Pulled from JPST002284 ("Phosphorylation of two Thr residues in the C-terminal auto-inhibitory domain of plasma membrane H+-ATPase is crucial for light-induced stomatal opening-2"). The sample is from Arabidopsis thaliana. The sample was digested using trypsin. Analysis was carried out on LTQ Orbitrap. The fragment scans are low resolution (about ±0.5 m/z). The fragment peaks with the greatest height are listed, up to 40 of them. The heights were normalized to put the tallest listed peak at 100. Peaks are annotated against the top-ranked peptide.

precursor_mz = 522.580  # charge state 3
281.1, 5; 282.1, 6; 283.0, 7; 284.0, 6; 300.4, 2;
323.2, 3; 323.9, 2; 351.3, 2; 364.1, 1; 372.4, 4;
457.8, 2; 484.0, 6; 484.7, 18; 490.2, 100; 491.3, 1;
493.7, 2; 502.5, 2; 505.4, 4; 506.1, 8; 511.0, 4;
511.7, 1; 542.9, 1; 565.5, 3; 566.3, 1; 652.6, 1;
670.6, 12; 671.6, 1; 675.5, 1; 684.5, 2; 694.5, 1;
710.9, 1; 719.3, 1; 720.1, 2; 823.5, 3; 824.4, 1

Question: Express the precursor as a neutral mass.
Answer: In daltons, 1564.718, from (m/z − 1.00728) × 3.

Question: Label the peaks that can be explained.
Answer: 323.2 = b6-H3PO4²⁺, 372.4 = b6²⁺, 490.2 = prec-H3PO4³⁺, 565.5 = y5, 566.3 = y5 13C, 670.6 = y12-H3PO4²⁺, 823.5 = y7, 824.4 = y7 13C

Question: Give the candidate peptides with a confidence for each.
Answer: KS[Phospho]GKFDEETLGFK (confidence 0.99)

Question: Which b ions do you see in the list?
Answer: b6.

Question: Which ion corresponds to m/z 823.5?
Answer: mz=823.5; ion=y7; description=the last 7 residues (EETLGFK), charge 1+